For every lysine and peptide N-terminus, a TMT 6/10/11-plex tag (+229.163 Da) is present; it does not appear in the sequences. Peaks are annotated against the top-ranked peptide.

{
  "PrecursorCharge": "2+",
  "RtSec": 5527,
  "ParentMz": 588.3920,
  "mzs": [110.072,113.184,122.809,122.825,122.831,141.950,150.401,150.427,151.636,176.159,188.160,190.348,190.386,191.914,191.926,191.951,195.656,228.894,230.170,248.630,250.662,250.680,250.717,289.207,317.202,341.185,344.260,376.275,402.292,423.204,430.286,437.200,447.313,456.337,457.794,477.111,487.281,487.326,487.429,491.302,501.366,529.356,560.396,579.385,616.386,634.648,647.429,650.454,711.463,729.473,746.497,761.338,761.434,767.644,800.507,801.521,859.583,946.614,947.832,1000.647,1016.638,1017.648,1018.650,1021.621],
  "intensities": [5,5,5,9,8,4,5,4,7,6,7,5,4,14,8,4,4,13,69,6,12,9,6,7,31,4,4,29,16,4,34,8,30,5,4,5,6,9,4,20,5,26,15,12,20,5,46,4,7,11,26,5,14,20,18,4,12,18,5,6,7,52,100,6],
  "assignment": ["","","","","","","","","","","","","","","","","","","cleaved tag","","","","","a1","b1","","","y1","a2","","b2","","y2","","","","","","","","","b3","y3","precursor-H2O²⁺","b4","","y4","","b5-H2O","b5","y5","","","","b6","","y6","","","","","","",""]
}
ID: SIVSLAK [firm]
Modified residues: only the fixed ones
Molecular formula: C48[13C]8H100N10[15N]2O14
Theoretical neutral mass: 1174.7691 Da
Share of listed intensity explained: 46%
Measured neutral mass: 1174.769 Da

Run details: Sample origin: Lacticaseibacillus rhamnosus. Recorded for this sample: strain: BS-Pro-8 (KCTC 15876BP); material: bacterial vesicles (extracellular vesicles and cell-derived vesicles, pooled); method: TMT 6-plex, nano-LC C18, Orbitrap Exploris 480; tmt channels: extracellular vesicles and cell-derived vesicles. Proteins were proteolysed with trypsin. Fragmentation was done with HCD.